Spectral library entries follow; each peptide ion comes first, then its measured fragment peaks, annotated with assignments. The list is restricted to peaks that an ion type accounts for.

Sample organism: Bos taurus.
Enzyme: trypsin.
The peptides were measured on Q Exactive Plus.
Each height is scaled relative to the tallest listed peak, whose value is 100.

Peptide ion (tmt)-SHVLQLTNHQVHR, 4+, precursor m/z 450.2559
  mz:101.07 int:11 Q immonium
  mz:110.07 int:100 H immonium
  mz:112.09 int:5 R-NH3 immonium
  mz:158.09 int:7 y1-NH3+
  mz:175.12 int:42 y1+
  mz:214.16 int:5 int LQ-CO
  mz:227.63 int:15 b2++
  mz:230.17 int:20 intact tag
  mz:242.15 int:10 int LQ
  mz:277.17 int:9 b3++
  mz:289.21 int:5 a1+
  mz:295.15 int:5 y2-NH3+
  mz:312.18 int:13 y2+
  mz:317.20 int:23 b1+
  mz:338.68 int:5 y5++
  mz:397.74 int:10 b5++
  mz:411.25 int:17 y3+
  mz:426.27 int:17 a2+
  mz:436.25 int:8 b2-H2O+
  mz:454.26 int:70 b2+
  mz:525.33 int:4 a3+
  mz:539.30 int:15 y4+
  mz:553.33 int:19 b3+
  mz:558.29 int:7 y9-NH3++
  mz:666.41 int:8 b4+
  mz:676.36 int:8 y5+
  mz:790.41 int:5 y6+
  mz:891.45 int:6 y7+
Estimated probability: 99%

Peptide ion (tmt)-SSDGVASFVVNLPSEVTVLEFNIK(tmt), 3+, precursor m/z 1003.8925
  mz:120.08 int:100 F immonium
  mz:167.08 int:14 int PS-H2O
  mz:185.09 int:14 int PS
  mz:214.12 int:12 int VN
  mz:230.17 int:60 intact tag
  mz:296.12 int:23 int PSE-H2O
  mz:314.13 int:30 int PSE
  mz:376.28 int:78 y1+
  mz:413.20 int:14 int PSEV
  mz:489.36 int:35 y2+
  mz:519.26 int:29 b3+
  mz:576.28 int:16 b4+
  mz:603.40 int:27 y3+
  mz:675.35 int:28 b5+
  mz:746.38 int:31 b6+
  mz:750.47 int:38 y4+
  mz:815.40 int:45 b7-H2O+
  mz:833.41 int:37 b7+
  mz:879.51 int:27 y5+
  mz:962.47 int:25 b8-H2O+
  mz:980.49 int:57 b8+
  mz:992.60 int:35 y6+
  mz:1079.56 int:43 b9+
  mz:1178.62 int:22 b10+
  mz:1192.70 int:20 y8+
  mz:1292.65 int:31 b11+
  mz:1405.74 int:24 b12+
  mz:1604.89 int:26 y12+
Estimated probability: 99%

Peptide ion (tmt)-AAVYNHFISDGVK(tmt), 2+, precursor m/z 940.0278
  mz:110.07 int:24 H immonium
  mz:230.17 int:99 intact tag
  mz:252.11 int:7 int NH
  mz:273.21 int:18 a1+
  mz:301.21 int:36 b1+
  mz:344.25 int:17 a2+
  mz:372.24 int:76 b2+
  mz:376.28 int:67 y1+
  mz:443.32 int:19 a3+
  mz:471.31 int:64 b3+
  mz:475.34 int:7 y2+
  mz:532.36 int:100 y3+
  mz:634.38 int:29 b4+
  mz:647.39 int:12 y4+
  mz:734.42 int:32 y5+
  mz:748.42 int:45 b5+
  mz:847.51 int:22 y6+
  mz:857.48 int:20 a6+
  mz:885.48 int:36 b6+
  mz:931.52 int:21 precursor-NH3++
  mz:994.58 int:22 y7+
  mz:1004.55 int:9 a7+
  mz:1032.54 int:20 b7+
  mz:1131.64 int:14 y8+
  mz:1145.63 int:10 b8+
  mz:1347.69 int:22 b10+
  mz:1408.73 int:11 y10+
Estimated probability: 99%

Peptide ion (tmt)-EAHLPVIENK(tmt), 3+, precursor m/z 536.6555
  mz:110.07 int:42 H immonium
  mz:169.13 int:73 int PV-CO
  mz:197.13 int:42 int PV
  mz:230.17 int:71 intact tag
  mz:284.16 int:50 b3++
  mz:310.21 int:6 int LPV
  mz:340.70 int:30 b4++
  mz:359.21 int:23 b1+
  mz:376.28 int:43 y1+
  mz:389.23 int:12 b5++
  mz:402.25 int:10 a2+
  mz:430.25 int:55 b2+
  mz:438.76 int:8 b6++
  mz:490.32 int:35 y2+
  mz:539.31 int:28 a3+
  mz:567.31 int:100 b3+
  mz:601.35 int:7 y3-H2O+
  mz:619.36 int:46 y3+
  mz:652.40 int:9 a4+
  mz:680.39 int:35 b4+
  mz:732.44 int:48 y4+
  mz:831.51 int:11 y5+
  mz:928.57 int:13 y6+
Estimated probability: 99%